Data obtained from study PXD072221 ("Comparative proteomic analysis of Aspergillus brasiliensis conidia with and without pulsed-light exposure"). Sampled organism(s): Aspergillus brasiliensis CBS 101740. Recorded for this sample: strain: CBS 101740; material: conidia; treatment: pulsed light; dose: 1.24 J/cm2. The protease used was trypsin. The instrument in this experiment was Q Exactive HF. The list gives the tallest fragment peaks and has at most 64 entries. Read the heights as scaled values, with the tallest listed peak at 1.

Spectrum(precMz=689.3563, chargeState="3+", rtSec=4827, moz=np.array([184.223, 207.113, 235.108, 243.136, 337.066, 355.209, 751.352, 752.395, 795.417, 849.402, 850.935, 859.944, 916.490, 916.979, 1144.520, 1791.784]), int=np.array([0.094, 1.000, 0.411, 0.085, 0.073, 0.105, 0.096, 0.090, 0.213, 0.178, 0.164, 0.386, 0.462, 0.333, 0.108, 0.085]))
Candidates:
* SFLESVIRDAVTYTEHAK (strong, 90%)
Formula: C92H144N24O30 | Monoisotopic mass: 2065.0480 Da | Error: -0.5 ppm | Bond coverage: 5 of 17 | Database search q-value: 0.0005 | Species: Aspergillus brasiliensis | Observed mass: 2065.047 Da | Residues the ladder does not order: S1-F2, S5-V11, T12-E15, H16-K18
Interpreted peaks: 207.11 a2, 916.49 y16++, 235.11 b2, 859.94 y15++, 795.42 y14++, 849.40 y7, 850.94 y15-H2O++, 355.21 y3, 243.14 int(LE)